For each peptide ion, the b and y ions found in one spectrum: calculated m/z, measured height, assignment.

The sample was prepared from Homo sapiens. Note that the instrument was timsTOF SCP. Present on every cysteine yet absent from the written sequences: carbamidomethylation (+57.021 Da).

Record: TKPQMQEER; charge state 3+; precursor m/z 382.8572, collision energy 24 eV
304.162[54] (y2+); 433.204[51] (y3+); 523.258[65] (y8++); 561.263[100] (y4+); 692.303[79] (y5+); 820.362[70] (y6+); 917.415[26] (y7+); 972.445[11] (b8+)

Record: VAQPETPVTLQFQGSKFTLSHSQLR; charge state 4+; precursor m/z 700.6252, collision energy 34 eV
288.203[37] (y2+); 299.171[40] (b3+); 364.196[37] (y6++); 420.738[58] (y7++); 471.262[48] (y8++); 503.294[46] (y4+); 525.267[19] (b5+); 544.796[66] (y9++)
626.314[58] (b6+); 640.353[67] (y5+); 652.359[16] (y11++); 680.870[66] (y12++); 723.367[32] (b7+); 727.385[28] (y6+); 744.900[67] (y13++); 818.434[34] (y14++)
822.436[65] (b8+); 840.469[56] (y7+); 856.454[28] (b16++); 882.463[21] (y15++); 939.005[100] (y16++); 941.516[37] (y8+); 980.512[42] (b18++); 989.529[41] (y17++)
1039.063[48] (y18++); 1087.589[16] (y19++); 1088.585[23] (y9+); 1303.712[21] (y11+)

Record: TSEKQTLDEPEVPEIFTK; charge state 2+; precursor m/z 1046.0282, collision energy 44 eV
395.229[54] (y3+); 446.225[100] (b4+); 574.283[38] (b5+); 675.331[40] (b6+); 734.408[40] (y6+); 903.442[28] (b8+); 1032.484[42] (b9+); 1059.572[23] (y9+)
1416.726[39] (y12+)

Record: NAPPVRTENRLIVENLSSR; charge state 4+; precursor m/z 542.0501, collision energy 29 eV
349.183[100] (y3+); 462.267[39] (y4+); 576.310[80] (y5+); 650.870[91] (y11++); 681.386[86] (b12++); 705.353[15] (y6+); 715.392[28] (y12++); 765.915[92] (y13++)
804.421[43] (y7+); 917.505[16] (y8+); 1030.589[78] (y9+)

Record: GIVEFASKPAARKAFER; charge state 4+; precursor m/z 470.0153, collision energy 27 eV
270.181[12] (b3+); 474.772[10] (y8++); 522.267[19] (y4+); 523.299[100] (y9++); 546.292[12] (b5+); 587.346[44] (y10++); 630.862[33] (y11++); 650.362[14] (y5+)
666.381[51] (y12++); 739.915[23] (y13++); 804.436[23] (y14++); 806.463[18] (y6+)

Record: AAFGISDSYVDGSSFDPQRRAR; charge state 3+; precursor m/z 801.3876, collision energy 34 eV
290.150[33] (b3+); 347.171[83] (b4+); 392.238[100] (y6++); 460.255[28] (b5+); 638.829[47] (y11++); 662.314[25] (b7+); 696.342[33] (y12++); 745.877[41] (y13++)
783.470[11] (y6+); 827.408[47] (y14++); 870.924[24] (y15++); 928.438[30] (y16++); 971.954[65] (y17++); 1028.496[11] (y18++); 1057.006[26] (y19++); 1130.541[39] (y20++)

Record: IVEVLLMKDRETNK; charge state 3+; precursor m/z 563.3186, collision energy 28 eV
213.160[49] (b2+); 261.156[33] (y2+); 342.202[68] (b3+); 362.203[46] (y3+); 441.271[30] (b4+); 445.738[36] (y7++); 491.246[9] (y4+); 511.258[30] (y8++)
554.355[19] (b5+); 567.800[65] (y9++); 624.342[38] (y10++); 647.347[36] (y5+); 667.439[20] (b6+); 673.877[36] (y11++); 738.398[100] (y12++); 762.374[9] (y6+)
787.932[74] (y13++); 890.469[24] (y7+); 1021.510[14] (y8+); 1134.594[18] (y9+); 1247.678[19] (y10+)

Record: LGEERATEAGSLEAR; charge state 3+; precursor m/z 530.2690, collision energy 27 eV
246.156[23] (y2+); 300.155[26] (b3+); 352.190[69] (y7++); 375.199[40] (y3+); 379.196[41] (b7++); 416.712[17] (y8++); 429.198[17] (b4+); 443.717[38] (b8++)
467.235[14] (y9++); 479.235[25] (b9++); 488.283[34] (y4+); 507.746[32] (b10++); 575.315[26] (y5+); 580.805[19] (y11++); 632.336[100] (y6+); 645.326[29] (y12++)
656.336[21] (b6+); 703.373[33] (y7+); 709.847[40] (y13++); 738.358[47] (y14++); 757.384[51] (b7+); 832.416[14] (y8+); 886.427[25] (b8+); 933.464[23] (y9+)
957.464[10] (b9+); 1004.501[12] (y10+)

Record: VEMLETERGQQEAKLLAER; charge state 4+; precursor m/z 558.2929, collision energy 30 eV
229.118[46] (b2+); 304.162[43] (y2+); 375.199[51] (y3+); 488.283[100] (y4+); 494.742[58] (b8++); 601.367[96] (y5+); 699.894[61] (y12++); 729.462[41] (y6+)
800.499[34] (y7+); 871.941[61] (b15++); 879.461[62] (y15++); 929.541[39] (y8+); 936.003[50] (y16++); 1057.600[61] (y9+)

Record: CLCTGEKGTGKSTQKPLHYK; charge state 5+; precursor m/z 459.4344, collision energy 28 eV
274.122[36] (b2+); 310.176[39] (y2+); 434.153[48] (b3+); 447.235[100] (y3+); 551.306[40] (y9++); 560.319[50] (y4+); 657.372[36] (y5+); 694.388[21] (y12++)
785.467[41] (y6+); 913.525[28] (y7+)

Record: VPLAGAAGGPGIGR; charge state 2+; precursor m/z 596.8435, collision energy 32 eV
197.128[12] (b2+); 232.140[12] (y2+); 310.213[23] (b3+); 345.224[27] (y3+); 381.250[39] (b4+); 438.271[15] (b5+); 499.299[30] (y5+); 509.308[42] (b6+)
556.320[84] (y6+); 580.345[25] (b7+); 613.342[100] (y7+); 637.367[52] (b8+); 684.379[53] (y8+); 694.388[25] (b9+); 755.416[20] (y9+); 812.437[94] (y10+)
848.462[20] (b11+); 883.474[90] (y11+); 961.547[9] (b12+); 996.559[25] (y12+); 1018.568[10] (b13+); 1093.611[21] (y13+)

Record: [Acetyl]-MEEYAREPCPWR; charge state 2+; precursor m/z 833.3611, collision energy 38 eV
303.101[97] (b2+); 432.144[64] (b3+); 458.251[64] (y3+); 595.207[100] (b4+); 715.334[48] (y5+); 844.377[43] (y6+); 951.388[60] (b7+); 1208.471[33] (b9+)

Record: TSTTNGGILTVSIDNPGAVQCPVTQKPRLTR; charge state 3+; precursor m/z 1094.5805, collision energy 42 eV
290.135[87] (b3+); 562.247[55] (b6+); 598.367[78] (y10++); 619.268[71] (b7+); 642.405[53] (y5+); 678.382[71] (y11++); 732.352[86] (b8+); 742.412[100] (y12++)
791.946[67] (y13++); 845.436[60] (b9+); 904.502[53] (y16++); 961.523[72] (y17++); 1119.095[90] (y20++)

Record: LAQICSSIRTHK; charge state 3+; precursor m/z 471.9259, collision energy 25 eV
284.172[31] (y2+); 313.187[42] (b3+); 371.222[43] (y6++); 414.738[52] (y7++); 426.271[26] (b4+); 494.753[100] (y8++); 541.320[25] (y4+); 551.295[76] (y9++)
565.803[35] (b10++); 615.325[60] (y10++); 634.332[43] (b11++); 650.843[77] (y11++); 654.405[13] (y5+); 741.437[12] (y6+); 828.469[28] (y7+); 988.499[5] (y8+)
1101.583[28] (y9+)